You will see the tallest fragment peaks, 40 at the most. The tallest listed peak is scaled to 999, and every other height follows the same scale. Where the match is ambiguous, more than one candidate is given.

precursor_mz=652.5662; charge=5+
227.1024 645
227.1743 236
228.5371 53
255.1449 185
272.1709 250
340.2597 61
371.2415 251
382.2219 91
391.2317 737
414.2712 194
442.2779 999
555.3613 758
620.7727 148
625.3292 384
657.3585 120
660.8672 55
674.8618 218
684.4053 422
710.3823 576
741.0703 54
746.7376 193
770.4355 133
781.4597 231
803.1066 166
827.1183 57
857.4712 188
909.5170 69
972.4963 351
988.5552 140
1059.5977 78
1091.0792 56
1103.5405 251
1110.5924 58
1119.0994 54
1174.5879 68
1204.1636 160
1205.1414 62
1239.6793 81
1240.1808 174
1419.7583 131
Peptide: LILVTDRHDADVAPLVAHAQTIGAPELAVPR [90%]
Mods: none
Formula: C145H240N42O43
Calculated monoisotopic mass: 3257.7884 Da
Intensity explained: 76%
Cleavages seen: 14 of 30
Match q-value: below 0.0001
Protein's organism: Caulobacter vibrioides
Neutral mass: 3257.795 Da
Ions assigned:
| m/z | ion |
|---|---|
| 272.1709 | y2 |
| 371.2415 | y3 |
| 442.2779 | y4 |
| 555.3613 | y5 |
| 684.4053 | y6 |
| 781.4597 | y7 |
| 391.2317 | y7++ |
| 909.5170 | y9 |
| 227.1743 | b2 |
| 340.2597 | b3 |
| 625.3292 | b11++ |
| 674.8618 | b12++ |
| 1419.7583 | b13 |
| 710.3823 | b13++ |
| 1119.0994 | b21++ |
| 1204.1636 | b23++ |
| 803.1066 | b23+++ |
| 1239.6793 | b24++ |
| 255.1449 | y2-NH3 |
| 382.2219 | y7-H2O++ |
| 1110.5924 | b21-NH3++ |
| 227.1024 | int. PE |
| 1240.1808 | b24++ isotope |
Probably co-isolated: MAMDSLQDPVAK (2+), giving y4 414.2712, y6 657.3585, y7 770.4355, y8 857.4712, y9 972.4963, y10 1103.5405

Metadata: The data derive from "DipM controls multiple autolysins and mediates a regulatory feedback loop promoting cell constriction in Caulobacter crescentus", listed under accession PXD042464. Sample species: Caulobacter vibrioides. enzyme=trypsin. The instrument in this experiment was Q Exactive Plus; ions were fragmented by HCD.